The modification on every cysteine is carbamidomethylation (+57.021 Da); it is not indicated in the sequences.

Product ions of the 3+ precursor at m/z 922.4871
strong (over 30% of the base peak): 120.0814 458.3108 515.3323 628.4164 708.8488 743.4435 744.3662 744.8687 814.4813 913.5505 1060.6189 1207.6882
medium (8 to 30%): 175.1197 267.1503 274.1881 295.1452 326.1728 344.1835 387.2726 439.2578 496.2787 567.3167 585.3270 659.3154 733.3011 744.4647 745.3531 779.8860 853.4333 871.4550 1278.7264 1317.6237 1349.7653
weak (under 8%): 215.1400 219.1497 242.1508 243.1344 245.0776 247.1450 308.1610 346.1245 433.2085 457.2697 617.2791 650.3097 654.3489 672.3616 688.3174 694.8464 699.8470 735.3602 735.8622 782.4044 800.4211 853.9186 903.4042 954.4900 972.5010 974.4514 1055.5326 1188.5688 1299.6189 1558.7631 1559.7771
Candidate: ELTLGASQATTDEVAAFFVADLGAIVR (firm, 99%)
PTMs: none; Molecular formula: C123H197N31O41; Monoisotopic mass: 2764.4283 Da; Precursor error: +4.0 ppm; Matched intensity: 76%; Source protein: Antizyme inhibitor 2 (AZIN2, Q96A70); Protein's organism: Homo sapiens; Precursor neutral mass: 2764.439 Da; Order not shown by the fragments: E1-L2, G5-A6, T11-D12
Peak annotations:
- y8, 814.4813
- y9, 913.5505
- y5, 515.3323
- y10, 1060.6189
- y7, 743.4435
- y6, 628.4164
- immonium F, 120.0814
- y11, 1207.6882
- y4, 458.3108
- b13, 1317.6237
- b6, 585.3270
- y1, 175.1197
- y12, 1278.7264
- b6-H2O, 567.3167
- y2, 274.1881
- y3, 387.2726
- y13, 1349.7653
- b3-H2O, 326.1728
- b3, 344.1835
- b9, 871.4550
- FF internal, 295.1452
- b4-H2O, 439.2578
- b5-H2O, 496.2787
- FF-CO internal, 267.1503
- b8, 800.4211
- b10, 972.5010
- FV-CO internal, 219.1497
- b2, 243.1344
- FV internal, 247.1450
- FVAD internal, 433.2085
- a2, 215.1400
- TDE internal, 346.1245
- b12, 1188.5688
- DE internal, 245.0776
- b13-H2O, 1299.6189
- b4, 457.2697
- b7, 672.3616
- b7-H2O, 654.3489
- b8-H2O, 782.4044
- b10-H2O, 954.4900
- b16 iso1, 1559.7771
- b11-H2O, 1055.5326
- LGA internal, 242.1508
- b16, 1558.7631

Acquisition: The biological source of the sample is Homo sapiens. The peptides result from digestion with trypsin. Fragmentation method: HCD.